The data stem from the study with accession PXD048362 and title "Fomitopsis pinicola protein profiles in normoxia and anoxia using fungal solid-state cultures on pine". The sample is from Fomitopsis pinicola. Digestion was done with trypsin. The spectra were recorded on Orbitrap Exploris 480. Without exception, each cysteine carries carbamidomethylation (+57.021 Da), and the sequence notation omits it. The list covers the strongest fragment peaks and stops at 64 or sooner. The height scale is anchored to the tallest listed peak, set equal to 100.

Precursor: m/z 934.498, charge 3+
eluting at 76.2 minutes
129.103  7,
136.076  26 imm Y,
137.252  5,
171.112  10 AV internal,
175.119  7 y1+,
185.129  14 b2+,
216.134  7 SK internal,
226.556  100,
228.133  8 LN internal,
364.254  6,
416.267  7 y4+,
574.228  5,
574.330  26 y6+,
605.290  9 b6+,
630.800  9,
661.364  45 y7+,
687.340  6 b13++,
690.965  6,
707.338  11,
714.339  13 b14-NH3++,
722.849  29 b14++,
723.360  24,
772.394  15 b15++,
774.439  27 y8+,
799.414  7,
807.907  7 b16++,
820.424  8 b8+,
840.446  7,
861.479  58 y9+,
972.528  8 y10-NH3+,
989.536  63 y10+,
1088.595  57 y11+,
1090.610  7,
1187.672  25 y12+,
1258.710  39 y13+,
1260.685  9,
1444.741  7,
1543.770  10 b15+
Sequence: LAYGAESKPLNDNAVAVVQSISGTGALR
Estimated probability: 99%
Not ruled out: none found
Mods: none | Elemental formula: C121H201N35O41 | Order taken from the database: L1-A2, Y3-E6, S7-K8, P9-N13, G23-T24, G25-L27